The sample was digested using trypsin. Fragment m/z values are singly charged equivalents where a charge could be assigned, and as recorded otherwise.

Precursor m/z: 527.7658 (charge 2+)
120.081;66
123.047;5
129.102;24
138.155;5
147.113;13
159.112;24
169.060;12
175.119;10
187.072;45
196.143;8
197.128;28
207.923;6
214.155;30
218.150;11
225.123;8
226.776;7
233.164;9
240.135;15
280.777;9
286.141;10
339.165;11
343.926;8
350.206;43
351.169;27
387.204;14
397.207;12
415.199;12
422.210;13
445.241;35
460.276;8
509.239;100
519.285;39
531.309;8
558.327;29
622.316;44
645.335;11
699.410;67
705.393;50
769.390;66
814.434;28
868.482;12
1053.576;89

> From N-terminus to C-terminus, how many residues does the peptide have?
It contains 10 residues.

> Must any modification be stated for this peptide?
Yes. Modification list: oxidation on M9.

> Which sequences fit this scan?
EGVFLSAGM[Oxidation]K
P(correct): 99%

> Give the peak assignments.
ion	m/z
F immonium	120.081
y1-H2O	129.102
y1	147.113
b2-H2O	169.060
b2	187.072
b3	286.141
y3	351.169
b4-H2O	415.199
y4	422.210
y5-CH4SO	445.241
y5	509.239
y6-CH4SO	558.327
y6	622.316
y7-CH4SO	705.393
y7	769.390

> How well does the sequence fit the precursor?
Theory gives m/z 527.7655; the error is then +0.5 ppm.